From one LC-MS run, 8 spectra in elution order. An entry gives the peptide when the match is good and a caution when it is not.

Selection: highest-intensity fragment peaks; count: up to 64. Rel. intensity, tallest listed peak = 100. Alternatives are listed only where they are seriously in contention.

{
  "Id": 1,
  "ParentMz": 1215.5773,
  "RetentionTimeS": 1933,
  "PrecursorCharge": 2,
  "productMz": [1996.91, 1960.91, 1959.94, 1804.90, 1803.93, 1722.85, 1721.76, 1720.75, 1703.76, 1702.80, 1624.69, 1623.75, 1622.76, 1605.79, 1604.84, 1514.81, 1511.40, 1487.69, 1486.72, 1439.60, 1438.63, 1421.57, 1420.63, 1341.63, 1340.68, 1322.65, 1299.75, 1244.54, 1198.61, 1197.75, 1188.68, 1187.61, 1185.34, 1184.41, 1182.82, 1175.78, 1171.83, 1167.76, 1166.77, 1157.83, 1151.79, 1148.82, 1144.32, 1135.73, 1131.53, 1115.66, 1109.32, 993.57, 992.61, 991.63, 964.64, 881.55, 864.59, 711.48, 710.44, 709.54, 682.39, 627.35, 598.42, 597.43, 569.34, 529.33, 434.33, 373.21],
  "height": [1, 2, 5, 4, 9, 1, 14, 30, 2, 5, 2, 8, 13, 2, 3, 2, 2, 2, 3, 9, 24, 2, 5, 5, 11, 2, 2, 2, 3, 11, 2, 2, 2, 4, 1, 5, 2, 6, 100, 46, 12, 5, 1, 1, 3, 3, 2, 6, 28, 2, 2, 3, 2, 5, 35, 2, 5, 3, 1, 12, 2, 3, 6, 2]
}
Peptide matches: {"(tmtpro)-EYIPGQPPLSQSSDSS(ph)PTR": "75%", "(tmtpro)-EYIPGQPPLSQSSDS(ph)SPTR": "20%"}
Fragment assignments under the best match:
1166.77	precursor-H3PO4(2+)
710.44	b3
1720.75	y16
992.61	b6
1438.63	y13
1721.76	y16 13C
1622.76	y16-H3PO4
597.43	b2
1340.68	y13-H3PO4
1803.93	b14
1439.60	y13 13C
1623.75	y15
993.57	b6 13C
434.33	b1
1420.63	y13-H2O
682.39	a3
1702.80	y16-H2O
711.48	b3 13C
1959.94	b16-H3PO4
1804.90	b14 13C
529.33	y5-H3PO4
627.35	y5
1131.53	y10
1299.75	b9
1960.91	b16-H3PO4 13C
964.64	a6
1624.69	y15 13C
569.34	a2
1244.54	y11
373.21	y3
1514.81	b11
864.59	b5
1996.91	y18
598.42	b2 13C

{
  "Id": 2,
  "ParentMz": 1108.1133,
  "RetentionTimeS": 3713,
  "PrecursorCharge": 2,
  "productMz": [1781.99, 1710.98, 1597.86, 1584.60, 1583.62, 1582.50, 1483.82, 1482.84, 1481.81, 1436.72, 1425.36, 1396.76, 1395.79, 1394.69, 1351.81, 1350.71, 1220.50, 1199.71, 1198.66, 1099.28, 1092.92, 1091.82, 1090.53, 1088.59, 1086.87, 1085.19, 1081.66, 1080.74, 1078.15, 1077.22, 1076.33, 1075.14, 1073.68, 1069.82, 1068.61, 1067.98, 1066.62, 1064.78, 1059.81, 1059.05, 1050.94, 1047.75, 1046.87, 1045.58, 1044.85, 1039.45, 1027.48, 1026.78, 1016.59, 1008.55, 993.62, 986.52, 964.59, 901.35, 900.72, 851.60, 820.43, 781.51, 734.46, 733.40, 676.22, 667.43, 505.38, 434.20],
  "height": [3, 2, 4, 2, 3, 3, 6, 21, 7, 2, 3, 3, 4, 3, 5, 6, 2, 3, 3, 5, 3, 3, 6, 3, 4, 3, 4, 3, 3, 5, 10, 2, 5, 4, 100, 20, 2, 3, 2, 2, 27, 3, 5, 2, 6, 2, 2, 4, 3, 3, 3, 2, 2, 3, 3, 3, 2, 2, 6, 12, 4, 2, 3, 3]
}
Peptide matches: {"(tmtpro)-EAIDSPVSFLALHNQIR with an M+1 precursor": "70%", "(tmtpro)-EAIDSPVSFLALHN(deam)QIR": "15%"}
Fragment assignments under the best match:
733.40	b4
1481.81	y13
734.46	b4 13C
505.38	b2
1781.99	b14-NH3
851.60	y7
434.20	b1
1198.66	y10
1016.59	b7
1394.69	y12
964.59	y8
667.43	y5
820.43	b5

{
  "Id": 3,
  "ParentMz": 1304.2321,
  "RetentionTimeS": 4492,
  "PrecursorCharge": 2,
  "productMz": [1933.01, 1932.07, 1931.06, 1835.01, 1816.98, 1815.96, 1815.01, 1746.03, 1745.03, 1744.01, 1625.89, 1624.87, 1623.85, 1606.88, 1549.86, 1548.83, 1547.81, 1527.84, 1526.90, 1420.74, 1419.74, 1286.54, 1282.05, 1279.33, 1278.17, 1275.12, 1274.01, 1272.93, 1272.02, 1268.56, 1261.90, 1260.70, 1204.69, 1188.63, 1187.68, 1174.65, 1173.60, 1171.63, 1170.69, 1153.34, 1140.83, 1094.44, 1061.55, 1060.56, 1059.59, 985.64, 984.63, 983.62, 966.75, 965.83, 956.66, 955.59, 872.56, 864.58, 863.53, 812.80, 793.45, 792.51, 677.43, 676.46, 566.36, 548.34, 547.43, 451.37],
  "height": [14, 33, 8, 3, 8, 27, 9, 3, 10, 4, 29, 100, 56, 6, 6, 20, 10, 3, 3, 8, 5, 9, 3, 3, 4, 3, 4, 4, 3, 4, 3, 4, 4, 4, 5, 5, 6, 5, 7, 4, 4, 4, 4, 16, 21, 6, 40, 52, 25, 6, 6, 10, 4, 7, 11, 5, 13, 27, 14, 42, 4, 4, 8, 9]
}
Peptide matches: {"(tmtpro)-IEEPPIPPLEQPVAPEDK(tmtpro) with an M+1 precursor": "70%", "(tmtpro)-IEEPPIPPLEQ(deam)PVAPEDK(tmtpro)": "30%"}
Fragment assignments under the best match:
1623.85	y12
983.62	b6
676.46	b3
984.63	b6 13C
792.51	y4
1059.59	y7
1060.56	y7 13C
793.45	y4 13C
863.53	y5
1547.81	b11
955.59	a6
451.37	y1
1815.01	b14
1931.06	y15
547.43	b2
864.58	y5 13C
1170.69	y8-NH3
1606.88	y12-NH3
1419.74	b10
1171.63	y8-NH3 13C
1187.68	y8
566.36	y2
1272.93	b9-H2O
1274.01	b9-H2O 13C
1744.01	b13
1188.63	y8 13C
1527.84	y11 13C
1526.90	y11

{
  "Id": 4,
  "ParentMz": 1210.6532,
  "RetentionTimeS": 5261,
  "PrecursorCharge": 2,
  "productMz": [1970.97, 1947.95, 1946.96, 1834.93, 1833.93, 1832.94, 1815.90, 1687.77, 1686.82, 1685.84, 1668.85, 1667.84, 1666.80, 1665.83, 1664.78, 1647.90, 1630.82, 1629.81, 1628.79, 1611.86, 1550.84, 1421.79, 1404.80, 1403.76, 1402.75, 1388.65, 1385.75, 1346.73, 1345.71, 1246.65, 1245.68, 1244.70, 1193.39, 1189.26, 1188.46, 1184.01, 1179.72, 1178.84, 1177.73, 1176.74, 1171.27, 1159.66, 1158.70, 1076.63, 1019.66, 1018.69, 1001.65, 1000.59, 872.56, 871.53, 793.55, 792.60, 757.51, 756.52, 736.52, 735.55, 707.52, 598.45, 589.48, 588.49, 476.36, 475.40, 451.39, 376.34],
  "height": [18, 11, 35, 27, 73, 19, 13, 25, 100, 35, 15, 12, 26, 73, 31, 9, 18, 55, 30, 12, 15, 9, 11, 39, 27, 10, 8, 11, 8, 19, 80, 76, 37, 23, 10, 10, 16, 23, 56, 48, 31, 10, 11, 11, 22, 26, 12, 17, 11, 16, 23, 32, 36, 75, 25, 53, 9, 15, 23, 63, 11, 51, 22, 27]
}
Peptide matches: {"(tmtpro)-AVIFGPEGTPFEDGTFK(tmtpro)": "99%"}
Theoretical neutral mass: 2419.2921 Da
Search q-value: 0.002
Fragment assignments:
1244.70	y8
756.52	y4
588.49	b3
735.55	b4
475.40	b2
1176.74	b9
757.51	y4 13C
1685.84	y13
792.60	b5
1664.78	b13
1628.79	y12
1402.75	y10
376.34	b1
1018.69	b7
736.52	b4 13C
589.48	b3 13C
451.39	y1
1832.94	y14
1000.59	y6
871.53	y5
598.45	y2
1668.85	y13-NH3
1815.90	y14-NH3
1611.86	y12-NH3
1001.65	y6 13C
1158.70	b9-H2O
872.56	y5 13C
476.36	b2 13C
1159.66	b9-H2O 13C
707.52	a4
1385.75	y10-NH3
1345.71	y9

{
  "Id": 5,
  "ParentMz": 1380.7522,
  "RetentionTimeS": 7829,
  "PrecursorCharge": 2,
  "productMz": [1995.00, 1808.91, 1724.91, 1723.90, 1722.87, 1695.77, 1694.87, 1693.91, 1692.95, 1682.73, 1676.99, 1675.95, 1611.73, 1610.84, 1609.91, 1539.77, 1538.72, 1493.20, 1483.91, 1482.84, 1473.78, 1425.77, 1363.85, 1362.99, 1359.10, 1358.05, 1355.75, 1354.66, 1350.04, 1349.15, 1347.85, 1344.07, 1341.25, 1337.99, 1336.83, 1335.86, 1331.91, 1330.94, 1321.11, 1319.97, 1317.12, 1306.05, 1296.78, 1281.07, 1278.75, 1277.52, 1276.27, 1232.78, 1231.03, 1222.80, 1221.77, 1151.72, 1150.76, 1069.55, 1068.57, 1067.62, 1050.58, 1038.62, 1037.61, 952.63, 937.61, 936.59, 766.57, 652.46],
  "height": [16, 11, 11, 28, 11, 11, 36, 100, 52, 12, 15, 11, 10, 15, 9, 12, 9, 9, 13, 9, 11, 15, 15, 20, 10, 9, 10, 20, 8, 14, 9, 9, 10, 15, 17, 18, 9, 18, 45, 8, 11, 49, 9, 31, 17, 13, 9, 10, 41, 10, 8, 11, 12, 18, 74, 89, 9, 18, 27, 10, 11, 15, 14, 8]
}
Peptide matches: {"(tmtpro)-TEVN(deam)GFDPLFNAITGLNGSGK(tmtpro)": "60%", "(tmtpro)-TEVNGFDPLFN(deam)AITGLNGSGK(tmtpro)": "20%", "(tmtpro)-TEVNGFDPLFNAITGLNGSGK(tmtpro) with an M+1 precursor": "5%"}
Fragment assignments under the best match:
1692.95	y14
1723.90	b13
1037.61	y8
1335.86	y11
1038.62	y8 13C
1278.75	b9
1336.83	y11 13C
1995.00	b16
936.59	y7
1425.77	b10
1610.84	b12
766.57	y5
1150.76	y9
1539.77	b11
1675.95	y14-NH3
937.61	y7 13C
1724.91	b13 13C
1151.72	y9 13C
1611.73	b12 13C
1050.58	b7-H2O
1482.84	y12
1221.77	y10
652.46	y4

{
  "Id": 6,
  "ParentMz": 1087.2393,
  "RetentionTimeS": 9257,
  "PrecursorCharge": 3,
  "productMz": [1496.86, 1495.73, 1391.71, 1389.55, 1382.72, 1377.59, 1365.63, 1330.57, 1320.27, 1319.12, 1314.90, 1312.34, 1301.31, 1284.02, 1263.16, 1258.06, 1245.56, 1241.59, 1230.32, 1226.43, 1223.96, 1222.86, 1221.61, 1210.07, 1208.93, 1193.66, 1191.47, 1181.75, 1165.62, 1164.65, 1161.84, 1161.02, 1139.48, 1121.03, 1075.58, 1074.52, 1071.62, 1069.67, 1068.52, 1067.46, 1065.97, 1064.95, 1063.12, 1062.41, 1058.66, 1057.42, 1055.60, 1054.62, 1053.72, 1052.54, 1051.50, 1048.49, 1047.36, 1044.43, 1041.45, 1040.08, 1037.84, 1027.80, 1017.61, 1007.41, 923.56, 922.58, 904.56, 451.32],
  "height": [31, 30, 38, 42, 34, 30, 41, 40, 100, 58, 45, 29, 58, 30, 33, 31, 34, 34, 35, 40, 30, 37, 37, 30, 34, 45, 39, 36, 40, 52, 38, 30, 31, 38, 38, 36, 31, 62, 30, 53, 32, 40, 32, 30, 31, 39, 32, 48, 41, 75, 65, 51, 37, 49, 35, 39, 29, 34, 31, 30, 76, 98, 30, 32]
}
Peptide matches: {"(tmtpro)-VQSGLDLFSMLLEQNDLEPGHTELLR with an M+1 precursor": "50%", "(tmtpro)-VQSGLDLFSMLLEQN(deam)DLEPGHTELLR": "25%"}
Fragment assignments under the best match:
922.58	y8
1051.50	y9
1164.65	y10 or b8
1048.49	y18(2+) or b16(2+)
1314.90	b21(2+)
1382.72	b10
1496.86	b11 13C
1017.61	b7
904.56	b6
1495.73	b11
1161.02	b18-NH3(2+)
1284.02	y22-NH3(2+)

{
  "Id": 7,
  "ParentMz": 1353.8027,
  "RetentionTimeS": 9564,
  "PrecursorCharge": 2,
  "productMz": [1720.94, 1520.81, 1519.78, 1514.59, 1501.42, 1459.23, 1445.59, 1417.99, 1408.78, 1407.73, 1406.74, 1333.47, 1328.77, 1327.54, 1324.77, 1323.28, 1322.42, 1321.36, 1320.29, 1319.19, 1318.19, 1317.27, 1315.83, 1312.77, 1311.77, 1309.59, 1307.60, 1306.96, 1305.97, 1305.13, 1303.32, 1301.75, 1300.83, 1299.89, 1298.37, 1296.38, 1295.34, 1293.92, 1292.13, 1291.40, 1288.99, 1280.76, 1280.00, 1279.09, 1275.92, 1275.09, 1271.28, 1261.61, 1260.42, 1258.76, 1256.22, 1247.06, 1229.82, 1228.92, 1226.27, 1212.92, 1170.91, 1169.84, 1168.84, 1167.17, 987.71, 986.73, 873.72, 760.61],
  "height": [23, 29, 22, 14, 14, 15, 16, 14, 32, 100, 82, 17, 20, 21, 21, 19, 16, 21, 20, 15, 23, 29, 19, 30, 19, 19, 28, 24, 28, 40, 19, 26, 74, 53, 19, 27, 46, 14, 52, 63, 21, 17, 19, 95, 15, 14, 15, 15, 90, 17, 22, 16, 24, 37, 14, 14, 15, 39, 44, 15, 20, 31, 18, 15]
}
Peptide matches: {"(tmtpro)-LSALALLSLLPSDNSVIQDK(tmtpro) with an M+1 precursor": "75%"}
Fragment assignments:
1406.74	y10
1299.89	b10
1168.84	b9-H2O
1169.84	b9-H2O 13C
986.73	b7
1519.78	y11
987.71	b7 13C
1309.59	y9
873.72	b6
760.61	b5

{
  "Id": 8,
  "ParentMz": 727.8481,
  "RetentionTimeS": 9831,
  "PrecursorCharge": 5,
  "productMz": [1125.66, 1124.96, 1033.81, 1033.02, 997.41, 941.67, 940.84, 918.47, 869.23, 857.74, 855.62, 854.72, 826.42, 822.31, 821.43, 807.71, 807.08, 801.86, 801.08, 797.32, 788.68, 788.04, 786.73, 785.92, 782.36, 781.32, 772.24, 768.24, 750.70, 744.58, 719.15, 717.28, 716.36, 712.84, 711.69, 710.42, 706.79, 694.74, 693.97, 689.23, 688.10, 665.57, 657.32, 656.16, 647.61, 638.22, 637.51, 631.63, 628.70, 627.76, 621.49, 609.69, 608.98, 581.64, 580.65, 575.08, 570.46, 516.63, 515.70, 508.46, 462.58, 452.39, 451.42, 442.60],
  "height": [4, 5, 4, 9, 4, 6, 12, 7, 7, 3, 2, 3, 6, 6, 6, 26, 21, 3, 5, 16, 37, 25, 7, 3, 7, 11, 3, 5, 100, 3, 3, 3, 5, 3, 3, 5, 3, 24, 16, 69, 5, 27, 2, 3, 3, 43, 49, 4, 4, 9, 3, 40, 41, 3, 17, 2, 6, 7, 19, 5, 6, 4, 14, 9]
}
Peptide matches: {"(tmtpro)-SVK(tmtpro)PQILSVFGDIALAIGGEFK(tmtpro)K(tmtpro) with an M+1 precursor": "95%"}
Theoretical neutral mass: 3633.2016 Da
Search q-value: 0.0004
Fragment assignments:
637.51	y6(2+)
608.98	y5(2+)
580.65	y4(2+)
693.97	y7(2+)
451.42	y1
940.84	b12(2+)
781.32	b9(2+)
1033.02	b14(2+)
442.60	y2(2+)
452.39	y1 13C

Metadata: The sample comes from Homo sapiens. HEK293T cells were subjected to Torin1 treatment or withdrawal of single amino acids, and newly synthesized proteins were labelled with azidohomoalanine, enriched on streptavidin and quantified by TMTpro 16plex. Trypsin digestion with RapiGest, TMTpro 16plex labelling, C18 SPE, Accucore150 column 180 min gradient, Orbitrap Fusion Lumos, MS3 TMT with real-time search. Experimental condition: strain: HEK293T; material: cultured cells; extract: AHA-labelled newly synthesized proteins, streptavidin enrichment. Cleavage enzyme: trypsin. Acquired on Orbitrap Fusion Lumos with CID. Expect fragment mass errors of up to 0.5 m/z.